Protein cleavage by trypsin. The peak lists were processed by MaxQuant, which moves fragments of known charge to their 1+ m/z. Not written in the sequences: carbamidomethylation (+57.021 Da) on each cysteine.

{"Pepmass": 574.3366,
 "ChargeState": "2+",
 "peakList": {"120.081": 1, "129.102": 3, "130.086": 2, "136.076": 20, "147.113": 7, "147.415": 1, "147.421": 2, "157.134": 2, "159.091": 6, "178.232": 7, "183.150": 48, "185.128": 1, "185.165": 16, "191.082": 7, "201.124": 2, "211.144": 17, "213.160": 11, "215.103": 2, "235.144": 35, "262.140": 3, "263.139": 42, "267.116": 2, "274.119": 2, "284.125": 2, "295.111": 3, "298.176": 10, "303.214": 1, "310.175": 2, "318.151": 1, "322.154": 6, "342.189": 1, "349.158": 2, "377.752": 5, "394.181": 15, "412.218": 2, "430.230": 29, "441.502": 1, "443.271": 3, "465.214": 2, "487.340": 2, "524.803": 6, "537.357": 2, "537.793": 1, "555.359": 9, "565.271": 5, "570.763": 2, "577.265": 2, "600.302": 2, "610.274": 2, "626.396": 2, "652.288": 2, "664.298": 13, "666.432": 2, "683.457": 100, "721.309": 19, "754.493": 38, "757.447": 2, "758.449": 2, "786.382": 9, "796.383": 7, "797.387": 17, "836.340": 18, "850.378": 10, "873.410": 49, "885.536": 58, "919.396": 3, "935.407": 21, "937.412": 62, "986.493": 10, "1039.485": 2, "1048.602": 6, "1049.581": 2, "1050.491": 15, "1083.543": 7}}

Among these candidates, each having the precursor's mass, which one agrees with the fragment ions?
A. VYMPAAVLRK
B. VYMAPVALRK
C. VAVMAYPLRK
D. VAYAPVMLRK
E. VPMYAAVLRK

Answer B: VYMAPVALRK.

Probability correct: 99%
Peak assignments:
129.102 → y_1-H2O
130.086 → y_1-NH3
136.076 → imm Y
147.113 → y_1
157.134 → internal AL-CO
185.128 → internal AL
235.144 → a_2
263.139 → b_2
267.116 → internal YM-CO
295.111 → internal YM
303.214 → y_2
377.752 → y_7²⁺
394.181 → b_3
443.271 → y_8²⁺
465.214 → b_4
487.340 → y_4
524.803 → y_9²⁺
666.432 → y_6-NH3
683.457 → y_6
754.493 → y_7
885.536 → y_8
1048.602 → y_9